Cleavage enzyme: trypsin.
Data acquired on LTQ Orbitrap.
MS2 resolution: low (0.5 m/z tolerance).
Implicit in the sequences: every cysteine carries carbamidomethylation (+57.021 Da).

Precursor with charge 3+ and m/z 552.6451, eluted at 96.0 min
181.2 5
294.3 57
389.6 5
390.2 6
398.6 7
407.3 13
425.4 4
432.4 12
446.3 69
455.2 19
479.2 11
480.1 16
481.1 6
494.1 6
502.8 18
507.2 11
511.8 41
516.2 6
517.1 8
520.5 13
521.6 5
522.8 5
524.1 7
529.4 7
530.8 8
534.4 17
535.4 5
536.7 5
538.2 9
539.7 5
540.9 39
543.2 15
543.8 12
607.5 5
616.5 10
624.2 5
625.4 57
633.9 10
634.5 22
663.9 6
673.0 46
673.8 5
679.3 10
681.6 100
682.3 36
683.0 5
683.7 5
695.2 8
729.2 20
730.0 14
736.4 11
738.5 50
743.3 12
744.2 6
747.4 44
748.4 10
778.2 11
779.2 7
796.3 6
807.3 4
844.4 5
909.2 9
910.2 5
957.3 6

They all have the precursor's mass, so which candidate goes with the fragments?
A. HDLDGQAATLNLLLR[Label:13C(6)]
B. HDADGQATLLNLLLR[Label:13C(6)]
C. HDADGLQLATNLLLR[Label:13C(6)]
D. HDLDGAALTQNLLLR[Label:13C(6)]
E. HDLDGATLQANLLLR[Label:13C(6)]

B: HDADGQATLLNLLLR[Label:13C(6)]. The matched b and y ions number 14 for A, 18 for B, 11 for C, 13 for D and 12 for E.

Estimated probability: 0.99
Explained peaks: 181.2 -> y1, 294.3 -> y2, 407.3 -> y3, 520.5 -> y4, 634.5 -> y5, 747.4 -> y6, 517.1 -> y9++, 624.2 -> b6, 796.3 -> b8, 398.6 -> b8++, 455.2 -> b9++, 511.8 -> b10++, 625.4 -> b12++, 681.6 -> b13++, 738.5 -> b14++, 446.3 -> b9-H2O++, 502.8 -> b10-H2O++, 673.0 -> b13-H2O++, 616.5 -> y5-H2O or b12-H2O++, 521.6 -> y4 M+1, 748.4 -> y6 M+1